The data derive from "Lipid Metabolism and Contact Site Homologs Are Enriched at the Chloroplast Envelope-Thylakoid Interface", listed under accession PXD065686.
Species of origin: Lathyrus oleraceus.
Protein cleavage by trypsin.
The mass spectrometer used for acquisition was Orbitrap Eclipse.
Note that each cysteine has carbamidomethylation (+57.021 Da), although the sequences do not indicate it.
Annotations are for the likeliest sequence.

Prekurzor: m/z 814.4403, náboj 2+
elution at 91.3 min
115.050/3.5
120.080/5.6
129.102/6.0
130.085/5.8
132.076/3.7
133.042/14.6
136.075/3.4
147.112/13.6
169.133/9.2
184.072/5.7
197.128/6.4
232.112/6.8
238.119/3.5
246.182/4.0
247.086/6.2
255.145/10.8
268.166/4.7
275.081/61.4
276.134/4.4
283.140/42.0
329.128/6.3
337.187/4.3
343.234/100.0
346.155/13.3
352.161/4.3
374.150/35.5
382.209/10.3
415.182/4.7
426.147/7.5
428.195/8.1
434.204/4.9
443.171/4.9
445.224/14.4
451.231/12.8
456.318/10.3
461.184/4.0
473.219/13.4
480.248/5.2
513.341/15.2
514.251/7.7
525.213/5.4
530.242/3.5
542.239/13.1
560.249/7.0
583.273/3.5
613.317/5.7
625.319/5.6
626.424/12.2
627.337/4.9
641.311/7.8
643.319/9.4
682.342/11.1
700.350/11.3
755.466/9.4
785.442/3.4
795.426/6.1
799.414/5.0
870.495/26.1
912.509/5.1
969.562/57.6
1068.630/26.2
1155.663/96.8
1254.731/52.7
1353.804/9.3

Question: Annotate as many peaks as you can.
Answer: 115.050: b2, 129.102: y1-H2O, 130.085: y1-NH3, 133.042: immonium C(cam), 147.112: y1, 169.133: internal PV-CO, 197.128: internal PV, 246.182: y2, 247.086: a3, 268.166: internal GIP, 275.081: b3, 343.234: y3, 346.155: a4, 374.150: b4, 415.182: internal DELG, 445.224: a5, 456.318: y4, 473.219: b5, 513.341: y5, 542.239: b6-H2O, 560.249: b6, 626.424: y6, 641.311: b7-H2O, 755.466: y7, 870.495: y8, 969.562: y9, 1068.630: y10, 1155.663: y11, 1254.731: y12, 1353.804: y13

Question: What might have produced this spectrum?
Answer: GGCVVSVVDELGIPVK [very strong]

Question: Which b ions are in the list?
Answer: b2, b3, b4, b5 and b6.

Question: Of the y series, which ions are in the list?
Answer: y1, y2, y3, y4, y5, y6, y7, y8, y9, y10, y11, y12 and y13.

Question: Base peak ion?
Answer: m/z 343.234: y3, the last 3 residues (PVK), charge 1+.